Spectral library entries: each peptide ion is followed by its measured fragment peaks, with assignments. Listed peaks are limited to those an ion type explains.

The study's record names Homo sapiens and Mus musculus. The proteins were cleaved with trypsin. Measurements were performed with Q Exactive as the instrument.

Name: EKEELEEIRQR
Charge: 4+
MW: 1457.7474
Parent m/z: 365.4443
# Mass, RA (%), label
102.055, 21, a(1)
112.087, 6, imm(R-NH3)
158.091, 3, y(1)-NH3
175.119, 15, y(1)
230.142, 5, y(3) 2+
240.134, 17, b(2)-H2O
241.081, 5, EE-H2O internal
259.092, 3, EE internal
286.684, 28, y(4) 2+
303.176, 5, y(2)
342.200, 7, y(5)-H2O 2+
351.206, 34, y(5) 2+
369.176, 13, b(3)-H2O
406.721, 59, y(6)-H2O 2+
415.727, 100, y(6) 2+
442.251, 8, y(3)-NH3
472.269, 19, y(7) 2+
498.219, 16, b(4)-H2O
555.334, 4, y(4)-NH3
611.304, 3, b(5)-H2O
//
Est. probability: 0.99

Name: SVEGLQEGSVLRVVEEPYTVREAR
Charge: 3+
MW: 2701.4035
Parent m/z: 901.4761
# Mass, RA (%), label
187.107, 35, b(2)
246.155, 91, y(2)
316.149, 8, b(3)
355.160, 8, b(4)-H2O
373.171, 19, b(4)
458.260, 12, a(5)
468.244, 6, b(5)-H2O
486.255, 7, b(5)
487.759, 6, y(8)-NH3 2+
496.268, 100, y(8) 2+
551.781, 6, y(9)-H2O 2+
560.790, 57, y(9) 2+
724.383, 4, y(12) 2+
796.429, 37, y(21) 3+
802.430, 5, y(13) 2+
839.443, 40, y(22) 3+
895.471, 22, parent-H2O 3+
895.804, 54, parent-NH3 3+
972.019, 15, y(17)-NH3 2+
974.505, 5, y(8)-NH3
980.531, 23, y(17) 2+
1036.540, 19, y(18)-NH3 2+
1045.052, 18, y(18) 2+
1100.576, 25, y(19)-NH3 2+
1109.083, 20, y(19) 2+
1109.583, 30, y(19) 2+ 13C
1164.618, 9, b(21) 2+
1194.142, 22, y(21) 2+
1229.140, 57, b(22) 2+
1249.656, 8, y(22)-H2O 2+
1250.149, 15, y(22)-NH3 2+
1258.665, 19, y(22) 2+
1264.655, 11, b(23) 2+
1582.839, 21, b(15)
1711.887, 31, b(16)
//
Est. probability: 0.99